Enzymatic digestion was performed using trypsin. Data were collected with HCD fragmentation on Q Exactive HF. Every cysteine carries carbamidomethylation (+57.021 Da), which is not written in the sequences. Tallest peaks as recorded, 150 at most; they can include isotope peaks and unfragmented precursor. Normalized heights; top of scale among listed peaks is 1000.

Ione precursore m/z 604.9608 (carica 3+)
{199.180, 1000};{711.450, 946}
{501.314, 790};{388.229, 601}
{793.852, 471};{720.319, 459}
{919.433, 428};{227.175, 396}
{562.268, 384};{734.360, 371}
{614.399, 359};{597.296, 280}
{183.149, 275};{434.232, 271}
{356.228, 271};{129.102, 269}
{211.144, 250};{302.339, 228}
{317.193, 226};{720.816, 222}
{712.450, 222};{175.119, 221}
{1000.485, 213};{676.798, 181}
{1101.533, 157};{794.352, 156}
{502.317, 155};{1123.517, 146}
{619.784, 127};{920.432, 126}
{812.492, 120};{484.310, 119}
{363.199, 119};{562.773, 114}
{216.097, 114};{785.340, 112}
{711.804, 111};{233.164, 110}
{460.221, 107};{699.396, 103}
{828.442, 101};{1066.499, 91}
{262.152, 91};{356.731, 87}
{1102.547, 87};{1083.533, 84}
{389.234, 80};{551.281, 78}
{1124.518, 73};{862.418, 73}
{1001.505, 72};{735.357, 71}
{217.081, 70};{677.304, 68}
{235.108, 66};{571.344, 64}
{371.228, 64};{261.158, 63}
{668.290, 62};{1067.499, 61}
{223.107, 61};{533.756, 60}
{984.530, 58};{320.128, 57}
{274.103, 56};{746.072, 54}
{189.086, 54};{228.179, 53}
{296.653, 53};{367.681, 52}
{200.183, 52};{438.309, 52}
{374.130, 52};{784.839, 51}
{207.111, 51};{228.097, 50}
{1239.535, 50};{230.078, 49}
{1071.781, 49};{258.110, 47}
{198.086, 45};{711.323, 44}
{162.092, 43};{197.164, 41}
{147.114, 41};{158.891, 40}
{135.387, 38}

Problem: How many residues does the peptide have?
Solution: Residues: 16.

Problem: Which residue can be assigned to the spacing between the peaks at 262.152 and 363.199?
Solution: The residue mass of threonine (T) is 101.048, which matches the gap of 101.047.

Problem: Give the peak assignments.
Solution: y1 +R (175.12) | y2 +S (262.15) | y3 +T (363.20) | y4 +A (434.23) | y5 +Y (597.30) | y6 +H (734.36) | y6 2+ (367.68) | y7 +Q (862.42) | y8 +G (919.43) | y8 2+ (460.22) | y9 +F (1066.50) | y9 2+ (533.76) | y10 +G (1123.52) | y10 2+ (562.27) | y11 2+ +D (619.78) | y12 2+ +N (676.80) | y13 2+ +S (720.32) | y14 2+ +F (793.85) | b2 +IL (227.18) | y12-NH3 2+ (668.29) | y13-H2O 2+ (711.32) | y13-NH3 2+ (711.80) | y14-H2O 2+ (784.84) | y14-NH3 2+ (785.34) | b3-H2O (356.23) | a2 (199.18) | int TS (189.09) | int FS-CO (207.11) | int ND (230.08) | int LF-CO (233.16) | int FS (235.11) | int LF (261.16) | int SNDG (374.13) | a2 isotope (200.18) | b2 isotope (228.18) | y10 2+ isotope (562.77) | y12 2+ isotope (677.30) | y13 2+ isotope (720.82) | y6 isotope (735.36) | y14 2+ isotope (794.35) | y8 isotope (920.43) | y9 isotope (1067.50) | y10 isotope (1124.52)

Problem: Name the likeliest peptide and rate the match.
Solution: ILFSNDGFGQHYATSR, probability 0.99

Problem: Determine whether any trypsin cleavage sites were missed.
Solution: No missed sites.

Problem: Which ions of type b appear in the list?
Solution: b2.

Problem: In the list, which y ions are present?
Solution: y1, y2, y3, y4, y5, y6, y7, y8, y9, y10, y11, y12, y13 and y14.